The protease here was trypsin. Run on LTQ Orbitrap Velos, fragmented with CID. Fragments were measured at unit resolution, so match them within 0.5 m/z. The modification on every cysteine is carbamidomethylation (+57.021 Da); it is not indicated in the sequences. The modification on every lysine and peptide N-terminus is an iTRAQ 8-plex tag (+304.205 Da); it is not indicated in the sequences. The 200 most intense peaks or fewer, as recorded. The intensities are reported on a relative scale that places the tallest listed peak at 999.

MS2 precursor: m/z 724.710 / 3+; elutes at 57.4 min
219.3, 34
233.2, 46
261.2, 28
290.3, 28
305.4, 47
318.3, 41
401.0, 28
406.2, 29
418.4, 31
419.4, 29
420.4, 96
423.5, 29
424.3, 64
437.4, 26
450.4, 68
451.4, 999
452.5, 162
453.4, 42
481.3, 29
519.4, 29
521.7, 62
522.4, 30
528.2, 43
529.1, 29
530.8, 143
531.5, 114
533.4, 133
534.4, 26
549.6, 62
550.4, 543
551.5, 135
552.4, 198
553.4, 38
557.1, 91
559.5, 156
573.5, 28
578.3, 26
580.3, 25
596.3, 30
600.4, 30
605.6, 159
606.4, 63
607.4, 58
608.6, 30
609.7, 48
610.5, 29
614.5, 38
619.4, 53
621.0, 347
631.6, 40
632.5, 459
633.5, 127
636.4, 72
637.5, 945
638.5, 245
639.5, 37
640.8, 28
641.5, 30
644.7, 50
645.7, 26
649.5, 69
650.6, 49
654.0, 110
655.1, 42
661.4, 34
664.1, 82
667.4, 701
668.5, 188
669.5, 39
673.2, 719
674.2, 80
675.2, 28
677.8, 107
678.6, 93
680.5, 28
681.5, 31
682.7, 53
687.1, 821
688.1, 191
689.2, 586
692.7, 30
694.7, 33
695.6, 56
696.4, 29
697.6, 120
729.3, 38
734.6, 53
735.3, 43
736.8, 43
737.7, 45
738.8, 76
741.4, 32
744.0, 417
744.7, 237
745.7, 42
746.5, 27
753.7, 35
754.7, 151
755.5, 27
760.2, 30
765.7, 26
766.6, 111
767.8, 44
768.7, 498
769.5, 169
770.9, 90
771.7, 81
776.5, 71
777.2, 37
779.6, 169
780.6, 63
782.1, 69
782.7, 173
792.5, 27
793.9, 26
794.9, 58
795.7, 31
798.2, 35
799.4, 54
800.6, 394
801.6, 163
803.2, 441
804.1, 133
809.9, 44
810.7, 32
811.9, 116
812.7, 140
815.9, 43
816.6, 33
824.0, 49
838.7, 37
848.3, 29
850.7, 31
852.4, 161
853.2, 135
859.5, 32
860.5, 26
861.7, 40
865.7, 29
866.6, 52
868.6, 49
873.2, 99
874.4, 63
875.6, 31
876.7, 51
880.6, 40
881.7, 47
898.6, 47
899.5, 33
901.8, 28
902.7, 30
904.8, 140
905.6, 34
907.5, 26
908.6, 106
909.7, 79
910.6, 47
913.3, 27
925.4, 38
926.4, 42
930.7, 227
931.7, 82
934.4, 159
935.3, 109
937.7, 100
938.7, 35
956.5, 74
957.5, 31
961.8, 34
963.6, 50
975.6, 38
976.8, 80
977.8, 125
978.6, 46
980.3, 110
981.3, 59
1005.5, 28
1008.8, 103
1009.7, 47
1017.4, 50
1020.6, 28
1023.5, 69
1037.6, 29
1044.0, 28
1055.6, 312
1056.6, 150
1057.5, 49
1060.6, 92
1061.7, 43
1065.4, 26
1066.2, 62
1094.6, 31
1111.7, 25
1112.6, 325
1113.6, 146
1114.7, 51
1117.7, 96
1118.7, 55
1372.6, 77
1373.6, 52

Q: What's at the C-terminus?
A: Lysine [K].

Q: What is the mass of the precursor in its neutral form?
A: Taking the proton mass 1.00728 off the m/z and then multiplying by 3 gives 2171.108 Da.

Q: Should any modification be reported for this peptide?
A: Yes - oxidation on M4 and oxidation on M6.

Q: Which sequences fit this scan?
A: DLVM[+15.9949]EM[+15.9949]GPYYSVK
Reliability: 99%

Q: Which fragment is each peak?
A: {"451.4": "y1", "550.4": "y2", "637.5": "y3", "800.6": "y4", "963.6": "y5", "1060.6": "y6", "530.8": "y6^2+", "1117.7": "y7", "559.5": "y7^2+", "697.6": "y9^2+", "770.9": "y10^2+", "420.4": "b1", "533.4": "b2", "632.5": "b3", "779.6": "b4", "908.6": "b5", "1055.6": "b6", "1112.6": "b7", "557.1": "b7^2+", "605.6": "b8^2+", "1372.6": "b9", "687.1": "b9^2+", "768.7": "b10^2+", "803.2": "b11-18^2+", "452.5": "y1 iso1", "534.4": "b2 iso1", "551.5": "y2 iso1", "633.5": "b3 iso1", "638.5": "y3 iso1", "780.6": "b4 iso1", "801.6": "y4 iso1", "909.7": "b5 iso1", "1056.6": "b6 iso1", "1061.7": "y6 iso1", "1113.6": "b7 iso1", "1118.7": "y7 iso1", "1373.6": "b9 iso1"}

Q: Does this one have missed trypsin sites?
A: It has none.